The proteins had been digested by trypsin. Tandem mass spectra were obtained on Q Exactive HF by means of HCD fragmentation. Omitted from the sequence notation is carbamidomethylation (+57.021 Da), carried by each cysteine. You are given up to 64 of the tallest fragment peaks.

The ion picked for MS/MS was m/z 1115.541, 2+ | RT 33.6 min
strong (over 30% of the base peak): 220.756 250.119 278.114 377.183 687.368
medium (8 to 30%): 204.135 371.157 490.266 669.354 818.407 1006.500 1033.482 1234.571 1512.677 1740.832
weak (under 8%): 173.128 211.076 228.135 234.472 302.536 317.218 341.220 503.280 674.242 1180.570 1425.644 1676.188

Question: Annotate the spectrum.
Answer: 204.135 y2 +GK; 317.218 y3 +L; 503.280 y5 +GE; 687.368 y7 +PS; 818.407 y8 +M; 1033.482 y10 +NT; 1180.570 y11 +F; 1512.677 y15; 1740.832 y17 +LD; 278.114 b2 +NY; 377.183 b3 +V; 490.266 b4 +I; 669.354 y7-18; 250.119 a2; 371.157 internal PSGE

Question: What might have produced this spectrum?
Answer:
- NYVILDSGTSFNTMPSGELGK (99%)